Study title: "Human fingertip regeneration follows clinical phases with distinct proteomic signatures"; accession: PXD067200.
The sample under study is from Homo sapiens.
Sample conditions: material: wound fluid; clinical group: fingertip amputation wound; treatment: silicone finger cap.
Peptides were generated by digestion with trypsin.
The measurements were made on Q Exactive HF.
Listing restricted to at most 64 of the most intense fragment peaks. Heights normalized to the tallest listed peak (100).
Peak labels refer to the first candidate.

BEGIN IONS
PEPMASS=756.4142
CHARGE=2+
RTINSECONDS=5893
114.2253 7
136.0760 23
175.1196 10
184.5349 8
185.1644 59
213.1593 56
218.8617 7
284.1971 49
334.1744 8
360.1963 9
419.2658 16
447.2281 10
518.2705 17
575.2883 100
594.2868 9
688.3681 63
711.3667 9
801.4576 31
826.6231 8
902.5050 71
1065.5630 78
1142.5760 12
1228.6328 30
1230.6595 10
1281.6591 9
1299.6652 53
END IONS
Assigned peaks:
136.0760 imm Y
175.1196 y1
185.1644 a2
213.1593 b2
284.1971 b3
334.1744 internal-VAY
360.1963 y3
447.2281 y4
518.2705 y5
575.2883 y6
688.3681 y7
711.3667 b6
801.4576 y8
902.5050 y9
1065.5630 y10
1228.6328 y11
1281.6591 y12-H2O
1299.6652 y12
Sequence: LVAYYTLIGASGQR
Estimated confidence: 99%
PTMs: none
Calculated mass: 1510.8144 Da
Mass error: -0.4 ppm
Intensity explained: 90%
Source protein: Complement C3 (C3, P01024)
Protein's organism: Homo sapiens
Measured neutral mass: 1510.814 Da
Order not shown by the fragments: L1-V2, G12-Q13